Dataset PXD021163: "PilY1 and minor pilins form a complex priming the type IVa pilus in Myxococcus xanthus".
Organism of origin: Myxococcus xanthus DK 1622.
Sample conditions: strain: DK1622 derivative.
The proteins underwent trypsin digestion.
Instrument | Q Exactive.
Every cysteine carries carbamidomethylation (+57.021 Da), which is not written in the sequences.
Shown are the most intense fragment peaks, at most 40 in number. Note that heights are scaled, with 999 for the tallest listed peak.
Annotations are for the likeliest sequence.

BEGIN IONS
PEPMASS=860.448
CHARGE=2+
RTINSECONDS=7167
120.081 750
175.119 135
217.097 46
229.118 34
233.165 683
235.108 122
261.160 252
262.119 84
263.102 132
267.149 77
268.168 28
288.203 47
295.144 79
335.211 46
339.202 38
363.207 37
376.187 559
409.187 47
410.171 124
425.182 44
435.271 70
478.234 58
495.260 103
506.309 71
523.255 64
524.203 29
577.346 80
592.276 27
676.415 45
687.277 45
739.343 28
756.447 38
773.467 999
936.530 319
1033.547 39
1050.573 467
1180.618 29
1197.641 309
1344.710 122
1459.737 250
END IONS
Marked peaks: 773.47 is y7, 120.08 is imm(F), 233.17 is a2, 376.19 is b3, 1050.57 is y9, 936.53 is y8, 1197.64 is y10, 261.16 is b2, 1459.74 is y12, 175.12 is y1, 263.10 is internal-DF, 410.17 is internal-DFF, 235.11 is internal-DF-CO, 1344.71 is y11, 495.26 is a4, 262.12 is internal-FN, 577.35 is y5, 295.14 is internal-FF, 267.15 is internal-FF-CO, 506.31 is y4, 435.27 is y3, 523.26 is b4, 288.20 is y2, 409.19 is internal-FFN, 676.42 is y6, 425.18 is internal-FNY, 1033.55 is y9-NH3, 756.45 is y7-NH3, 339.20 is internal-PVAA, 229.12 is internal-ID, 1180.62 is y10-NH3
Proposed sequence: FIDFFNYPVAAFLR (99%)
Mods: none; Formula: C87H118N18O19; Calculated mass: 1718.8821 Da; Matched intensity: 95%; Cleavages seen: 12 of 13; Neutral mass: 1718.881 Da; Residues the ladder does not order: F1-I2